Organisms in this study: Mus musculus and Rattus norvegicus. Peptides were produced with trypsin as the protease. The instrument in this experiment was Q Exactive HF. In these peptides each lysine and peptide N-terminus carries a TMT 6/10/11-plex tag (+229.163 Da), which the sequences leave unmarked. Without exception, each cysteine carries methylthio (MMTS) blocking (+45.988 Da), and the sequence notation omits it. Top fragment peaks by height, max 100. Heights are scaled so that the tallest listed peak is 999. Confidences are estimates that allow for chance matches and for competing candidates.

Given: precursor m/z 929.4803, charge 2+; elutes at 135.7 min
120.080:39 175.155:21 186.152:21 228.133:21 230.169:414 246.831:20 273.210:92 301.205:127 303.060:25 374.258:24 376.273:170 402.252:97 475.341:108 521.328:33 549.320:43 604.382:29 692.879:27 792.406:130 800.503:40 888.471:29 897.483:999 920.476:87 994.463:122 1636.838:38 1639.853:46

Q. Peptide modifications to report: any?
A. Yes. Mods: oxidation on M8.

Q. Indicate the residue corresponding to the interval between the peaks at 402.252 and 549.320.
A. Subtraction gives 147.068, which matches the residue mass of phenylalanine (F) (147.068).

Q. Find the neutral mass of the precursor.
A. 1856.946 Da = 2 × (m/z − 1.00728).

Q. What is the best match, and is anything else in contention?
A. ATFQDSDM(ox)LEVK
How sure: 99%

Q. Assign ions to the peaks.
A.
- Imm-F, 120.08
- cleaved tag, 230.17
- a1, 273.21
- b1, 301.21
- a2, 374.26
- y1, 376.27
- b2, 402.25
- y2, 475.34
- a3, 521.33
- b3, 549.32
- y3, 604.38
- b5, 792.41
- y5-CH4SO, 800.50
- p-CH4SO^2, 897.48
- p-H2O^2, 920.48
- b7, 994.46

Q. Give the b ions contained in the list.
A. b1, b2, b3, b5 and b7.